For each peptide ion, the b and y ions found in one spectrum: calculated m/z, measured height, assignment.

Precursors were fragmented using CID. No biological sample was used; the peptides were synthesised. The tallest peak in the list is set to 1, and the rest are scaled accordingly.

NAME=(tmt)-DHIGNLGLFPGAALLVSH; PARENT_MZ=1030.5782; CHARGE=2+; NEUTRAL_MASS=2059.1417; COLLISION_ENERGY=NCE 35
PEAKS
342.177,0.02 = y3
345.197,0.08 = b1
455.261,0.05 = y4
482.256,0.08 = b2
506.285,0.01 = y10(2+)
568.345,0.05 = y5
595.340,0.08 = b3
598.835,0.14 = b9(2+)
639.382,0.04 = y6
647.361,0.03 = b10(2+)
652.362,0.04 = b4
675.872,0.04 = b11(2+)
710.420,0.07 = y7
711.391,0.28 = b12(2+)
746.909,1.00 = b13(2+)
766.405,0.12 = b5
767.441,0.05 = y8
789.954,0.13 = y16(2+)
803.451,0.94 = b14(2+)
858.483,0.07 = y17(2+)
859.993,0.68 = b15(2+)
864.494,0.39 = y9
879.489,0.24 = b6
909.527,0.31 = b16(2+)
936.510,0.12 = b7
953.043,0.27 = b17(2+)
1011.562,0.18 = y10
1049.594,0.29 = b8
1124.646,0.04 = y11
1181.668,0.09 = y12
1196.662,0.89 = b9
1293.715,0.04 = b10
1294.752,0.05 = y13
1350.737,0.04 = b11
1408.795,0.03 = y14
1421.774,0.12 = b12
1465.816,0.12 = y15
1492.811,0.08 = b13
1578.900,0.01 = y16
1605.895,0.10 = b14
1715.959,0.11 = y17
1718.979,0.11 = b15
1818.047,0.17 = b16
1905.080,0.07 = b17

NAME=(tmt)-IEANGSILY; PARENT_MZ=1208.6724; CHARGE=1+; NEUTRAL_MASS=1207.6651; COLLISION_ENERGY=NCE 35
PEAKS
472.297,0.09 = b2
543.334,0.07 = b3
657.377,0.11 = b4
714.398,0.08 = b5
801.430,0.47 = b6
866.425,0.01 = y8
914.514,0.70 = b7
1027.599,1.00 = b8

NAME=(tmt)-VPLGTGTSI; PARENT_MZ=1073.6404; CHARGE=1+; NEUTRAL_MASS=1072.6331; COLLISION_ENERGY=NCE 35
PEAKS
329.239,0.08 = b1
426.291,0.01 = b2
478.251,0.01 = y5
535.272,0.04 = y6
539.375,0.08 = b3
596.397,0.12 = b4
648.356,0.02 = y7
697.445,0.07 = b5
745.409,1.00 = y8
754.466,0.05 = b6
855.514,0.15 = b7
942.546,0.16 = b8

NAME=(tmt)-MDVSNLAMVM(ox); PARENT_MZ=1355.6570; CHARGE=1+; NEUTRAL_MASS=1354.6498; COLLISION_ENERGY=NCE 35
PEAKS
476.238,0.07 = b2
575.306,0.05 = b3
662.338,0.04 = b4
776.381,0.13 = b5
889.465,0.27 = b6
960.502,0.46 = b7
1091.543,0.61 = b8
1190.611,1.00 = b9

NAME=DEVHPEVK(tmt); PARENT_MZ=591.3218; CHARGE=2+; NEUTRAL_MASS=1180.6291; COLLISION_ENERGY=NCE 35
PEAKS
245.077,0.02 = b2
351.223,0.06 = y4(2+)
376.276,0.08 = y1
419.753,0.23 = y5(2+)
469.287,0.13 = y6(2+)
475.344,0.07 = y2
481.204,0.37 = b4
533.808,0.08 = y7(2+)
604.387,0.05 = y3
701.440,1.00 = y4
707.299,0.02 = b6
806.368,0.04 = b7
838.498,0.03 = y5

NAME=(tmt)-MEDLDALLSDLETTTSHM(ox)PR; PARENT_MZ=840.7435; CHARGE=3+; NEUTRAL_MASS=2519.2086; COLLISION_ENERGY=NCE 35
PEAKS
272.172,0.14 = y2
419.207,0.11 = y3
423.200,0.07 = y7(2+)
473.724,0.14 = y8(2+)
490.253,0.07 = b2
538.245,0.14 = y9(2+)
556.266,0.21 = y4
594.788,0.18 = y10(2+)
605.280,0.29 = b3
643.298,0.39 = y5
652.301,0.07 = y11(2+)
695.817,0.14 = y12(2+)
718.364,0.18 = b4
744.346,0.32 = y6
752.359,0.25 = y13(2+)
808.901,0.29 = y14(2+)
833.391,0.43 = b5
904.428,0.93 = b6
946.441,0.50 = y8
958.475,0.11 = y17(2+)
1015.989,0.07 = y18(2+)
1017.512,1.00 = b7
1051.512,0.29 = b17(2+)
1075.484,0.39 = y9
1080.510,0.04 = y19(2+)
1125.029,0.21 = b18(2+)
1130.596,0.39 = b8
1173.556,0.14 = b19(2+)
1188.568,0.11 = y10
1217.629,0.11 = b9
1303.595,0.11 = y11
1332.655,0.39 = b10
1390.627,0.14 = y12
1445.740,0.18 = b11
1503.711,0.04 = y13
1574.782,0.11 = b12

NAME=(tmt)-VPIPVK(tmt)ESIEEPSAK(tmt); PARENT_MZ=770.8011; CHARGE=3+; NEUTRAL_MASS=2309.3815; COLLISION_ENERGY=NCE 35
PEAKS
329.239,0.12 = b1
376.276,0.02 = y1
447.313,0.01 = y2
534.345,0.01 = y3
539.375,0.03 = b3
611.402,0.02 = b7(2+)
631.398,0.18 = y4
654.918,0.03 = b8(2+)
711.460,0.02 = b9(2+)
775.982,0.03 = b10(2+)
788.453,0.01 = y10(2+)
840.503,0.10 = b11(2+)
886.514,0.17 = y12(2+)
889.483,0.05 = y6
991.582,1.00 = y14(2+)
1002.567,0.02 = y7
1089.599,0.03 = y8
1218.641,0.01 = y9

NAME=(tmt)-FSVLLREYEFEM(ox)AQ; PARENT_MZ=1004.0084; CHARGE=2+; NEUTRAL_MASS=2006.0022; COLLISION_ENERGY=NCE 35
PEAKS
676.423,1.00 = b4
683.882,0.50 = b9(2+)
757.416,0.50 = b10(2+)
770.303,0.50 = y6
789.507,0.50 = b5
945.608,1.00 = b6
1366.757,0.50 = b9

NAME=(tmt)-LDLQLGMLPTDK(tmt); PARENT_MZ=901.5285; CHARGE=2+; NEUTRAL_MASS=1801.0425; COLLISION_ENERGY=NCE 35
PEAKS
343.254,0.07 = b1
376.276,0.61 = y1
458.281,0.49 = b2
491.303,0.04 = y2
571.365,0.16 = b3
592.350,0.02 = y3
689.403,1.00 = y4
699.424,0.46 = b4
802.487,0.27 = y5
812.508,0.39 = b5
869.529,0.30 = b6
933.528,0.09 = y6
990.549,0.48 = y7
1000.570,0.40 = b7
1103.633,0.22 = y8
1113.654,0.70 = b8
1231.692,0.08 = y9
1311.754,0.02 = b10
1344.776,0.27 = y10
1426.781,0.42 = b11
1459.803,0.09 = y11

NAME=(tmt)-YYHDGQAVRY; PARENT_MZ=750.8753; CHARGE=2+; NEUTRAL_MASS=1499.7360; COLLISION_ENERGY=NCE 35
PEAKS
338.182,0.01 = y2
393.234,0.11 = b1
404.701,0.02 = y7(2+)
433.206,0.02 = b5(2+)
497.235,0.11 = b6(2+)
508.288,0.02 = y4
532.754,0.15 = b7(2+)
556.297,0.10 = b2
582.288,0.03 = b8(2+)
660.338,0.10 = b9(2+)
693.368,1.00 = y6
808.395,0.89 = y7
865.404,0.02 = b5
945.454,0.11 = y8
993.463,0.03 = b6
1064.500,0.03 = b7
1108.517,0.13 = y9
1163.568,0.03 = b8

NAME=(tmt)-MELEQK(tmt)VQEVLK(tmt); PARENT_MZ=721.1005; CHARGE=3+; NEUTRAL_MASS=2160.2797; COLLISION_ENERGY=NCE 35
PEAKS
359.239,0.01 = y4(2+)
361.211,0.11 = b1
376.276,0.31 = y1
489.360,0.41 = y2
490.253,0.43 = b2
588.428,0.41 = y3
603.337,0.13 = b3
609.352,0.58 = b6(2+)
651.431,0.16 = y7(2+)
658.886,0.85 = b7(2+)
722.915,0.06 = b8(2+)
732.380,0.26 = b4
779.982,0.25 = y9(2+)
787.437,1.00 = b9(2+)
836.971,0.91 = b10(2+)
845.529,0.41 = y5
860.439,0.11 = b5
893.513,0.26 = b11(2+)
901.045,0.36 = y11(2+)
944.598,0.25 = y6
1217.696,0.02 = b6
1301.856,0.01 = y7
1316.765,0.04 = b7
1444.823,0.01 = b8
1573.866,0.01 = b9
1672.934,0.02 = b10

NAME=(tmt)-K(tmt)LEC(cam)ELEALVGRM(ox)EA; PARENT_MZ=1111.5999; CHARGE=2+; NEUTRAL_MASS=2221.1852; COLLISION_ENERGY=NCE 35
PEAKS
522.234,0.01 = y4
579.255,0.12 = y5
587.428,0.46 = b1
678.324,0.07 = y6
680.881,0.27 = b7(2+)
700.512,0.23 = b2
716.400,0.39 = b8(2+)
772.942,0.42 = b9(2+)
791.408,0.07 = y7
818.389,0.01 = y14(2+)
822.476,0.16 = b10(2+)
829.555,0.59 = b3
850.987,0.10 = b11(2+)
862.445,0.37 = y8
929.037,0.59 = b12(2+)
989.585,0.10 = b4
991.488,0.10 = y9
1002.555,0.39 = b13(2+)
1067.076,0.81 = b14(2+)
1118.628,0.40 = b5
1231.712,0.24 = b6
1233.614,0.05 = y11
1360.755,1.00 = b7
1393.645,0.19 = y12
1431.792,0.30 = b8
1522.688,0.08 = y13
1544.876,0.37 = b9
1635.772,0.14 = y14
1643.944,0.41 = b10
1700.966,0.07 = b11
1857.067,0.01 = b12

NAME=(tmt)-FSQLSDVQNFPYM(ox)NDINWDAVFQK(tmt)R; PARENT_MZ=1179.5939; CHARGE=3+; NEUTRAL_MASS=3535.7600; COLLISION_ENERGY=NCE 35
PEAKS
404.256,0.10 = y4(2+)
489.308,1.00 = y6(2+)
592.329,0.20 = b3
705.413,0.20 = b4
753.425,0.90 = y10(2+)
807.504,0.10 = y4
867.960,0.10 = y12(2+)
907.472,0.90 = b6
977.609,0.30 = y6
1006.541,0.30 = b7
1071.536,0.70 = y15(2+)
1092.636,0.10 = y7
1134.599,0.40 = b8
1145.070,0.30 = y16(2+)
1202.091,0.20 = y17(2+)
1248.642,0.20 = b9
1266.121,0.10 = y18(2+)
1278.716,0.10 = y8
1392.759,0.20 = y9
1395.711,0.80 = b10
1416.684,0.20 = y21(2+)
1505.843,0.10 = y10
1580.772,0.20 = y24(2+)
1655.827,0.10 = b12
1681.831,0.20 = b24(2+)